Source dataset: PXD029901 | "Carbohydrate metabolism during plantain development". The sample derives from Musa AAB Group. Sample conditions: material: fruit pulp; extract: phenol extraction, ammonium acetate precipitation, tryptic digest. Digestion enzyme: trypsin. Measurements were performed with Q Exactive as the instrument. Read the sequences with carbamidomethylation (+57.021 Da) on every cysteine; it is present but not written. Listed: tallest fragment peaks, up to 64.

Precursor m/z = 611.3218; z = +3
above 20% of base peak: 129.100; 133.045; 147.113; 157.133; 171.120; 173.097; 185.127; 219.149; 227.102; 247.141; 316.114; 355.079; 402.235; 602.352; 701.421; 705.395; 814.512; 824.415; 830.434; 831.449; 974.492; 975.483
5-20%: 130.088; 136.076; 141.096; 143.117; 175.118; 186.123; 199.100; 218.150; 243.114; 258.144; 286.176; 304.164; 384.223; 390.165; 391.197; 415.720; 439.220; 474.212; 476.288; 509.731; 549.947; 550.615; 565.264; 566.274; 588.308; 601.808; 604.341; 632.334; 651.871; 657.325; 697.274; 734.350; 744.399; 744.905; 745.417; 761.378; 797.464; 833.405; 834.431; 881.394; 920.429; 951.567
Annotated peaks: 147.113 (y1); 218.150 (y2); 402.235 (y4); 602.352 (y6); 701.421 (y7); 814.512 (y8); 951.567 (y9); 476.288 (y9++); 744.399 (y14++); 824.415 (y15++); 549.947 (y15+++); 185.127 (b2); 881.394 (b8); 509.731 (b9++); 566.274 (b10++); 130.088 (y1-NH3); 384.223 (y4-H2O); 797.464 (y8-NH3); 657.325 (b12-H2O++); 834.431 (b16-H2O++); 157.133 (a2); 133.045 (immonium C(cam)); 744.905 (y14++ 13C)
Interpretation: ALCADHNVHLVTVPSAK
Confidence in the match: 0.99
Runners-up: none close
Calculated monoisotopic mass: 1830.9411 Da; Precursor mass error: +1.4 ppm; Intensity explained: 41%; Backbone bonds with an ion: 9 of 16; Measured neutral mass: 1830.944 Da